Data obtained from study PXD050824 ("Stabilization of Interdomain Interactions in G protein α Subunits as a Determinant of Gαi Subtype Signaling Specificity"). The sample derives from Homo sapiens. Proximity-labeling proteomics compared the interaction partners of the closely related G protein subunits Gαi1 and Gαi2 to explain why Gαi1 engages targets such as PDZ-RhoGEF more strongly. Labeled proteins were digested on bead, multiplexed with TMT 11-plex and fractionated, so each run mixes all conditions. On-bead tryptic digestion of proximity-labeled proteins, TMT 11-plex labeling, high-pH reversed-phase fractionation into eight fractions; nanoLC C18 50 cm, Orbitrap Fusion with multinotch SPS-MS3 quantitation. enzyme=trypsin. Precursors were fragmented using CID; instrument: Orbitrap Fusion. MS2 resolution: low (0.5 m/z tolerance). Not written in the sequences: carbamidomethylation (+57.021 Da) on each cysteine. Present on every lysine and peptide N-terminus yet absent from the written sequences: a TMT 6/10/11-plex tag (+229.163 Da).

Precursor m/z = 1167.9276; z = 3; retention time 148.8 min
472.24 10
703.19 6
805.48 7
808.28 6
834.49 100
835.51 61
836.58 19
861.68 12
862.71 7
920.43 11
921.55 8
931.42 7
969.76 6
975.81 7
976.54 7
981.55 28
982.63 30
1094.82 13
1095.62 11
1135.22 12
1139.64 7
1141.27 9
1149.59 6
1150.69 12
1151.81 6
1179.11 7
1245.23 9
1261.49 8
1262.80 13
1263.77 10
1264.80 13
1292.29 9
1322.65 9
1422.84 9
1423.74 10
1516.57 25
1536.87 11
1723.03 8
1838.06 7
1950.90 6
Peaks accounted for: 472.24 y4; 834.49 y7; 981.55 y8; 1094.82 y9; 1322.65 y11; 805.48 b6; 920.43 b7; 1149.59 b9; 1262.80 b10; 1422.84 b11; 1261.49 b20++; 861.68 y21+++ or b13++; 835.51 y7 isotope; 1095.62 y9 isotope; 1263.77 b10 isotope; 1423.74 b11 isotope
Best hit: FGSVGQDTQLCLWDLTEDILFPHQPLSR, probability 0.90
PTMs: only the fixed ones; Precursor error: +0.2 ppm; Matched intensity: 57%; Bonds covered: 10 of 27; Taxon: Homo sapiens